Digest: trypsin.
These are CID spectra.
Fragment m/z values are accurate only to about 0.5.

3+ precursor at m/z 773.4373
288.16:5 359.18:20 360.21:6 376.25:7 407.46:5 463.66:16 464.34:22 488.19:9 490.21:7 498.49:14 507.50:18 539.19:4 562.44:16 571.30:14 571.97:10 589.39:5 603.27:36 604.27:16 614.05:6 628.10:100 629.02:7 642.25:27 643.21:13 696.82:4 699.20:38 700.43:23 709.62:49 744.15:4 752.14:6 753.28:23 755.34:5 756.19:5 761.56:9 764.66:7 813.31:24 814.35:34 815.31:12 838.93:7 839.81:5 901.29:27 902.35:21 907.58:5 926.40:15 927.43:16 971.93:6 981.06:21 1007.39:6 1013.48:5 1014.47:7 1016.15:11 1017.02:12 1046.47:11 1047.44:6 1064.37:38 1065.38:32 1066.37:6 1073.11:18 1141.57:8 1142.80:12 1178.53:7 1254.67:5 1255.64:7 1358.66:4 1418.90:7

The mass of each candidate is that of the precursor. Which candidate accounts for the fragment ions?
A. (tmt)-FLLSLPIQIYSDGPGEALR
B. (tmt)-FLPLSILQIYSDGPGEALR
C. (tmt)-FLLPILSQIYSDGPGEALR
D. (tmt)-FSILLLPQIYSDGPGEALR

Answer: C
Counting the matched b and y ions gives 19 for A, 18 for B, 21 for C and 16 for D.

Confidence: 0.99
Ion assignments:
y(2)	288.16
y(3)	359.18
y(3) isotope	360.21
b(6)++	463.66
y(4)	488.19
b(2)	490.21
b(7)++	507.50
b(8)++	571.30
y(11)++	589.39
b(3)	603.27
b(3) isotope	604.27
b(9)++	628.10
y(6)	642.25
y(6) isotope	643.21
y(13)++	696.82
y(7)	699.20
b(10)++	709.62
y(14)++ or b(11)++	753.28
b(5)	813.31
y(8)	814.35
y(8) isotope	815.31
b(13)++	838.93
y(9)	901.29
b(6)	926.40
b(7)	1013.48
b(17)++	1016.15
y(10)	1064.37
y(10) isotope	1065.38
b(8)	1141.57
b(9)	1254.67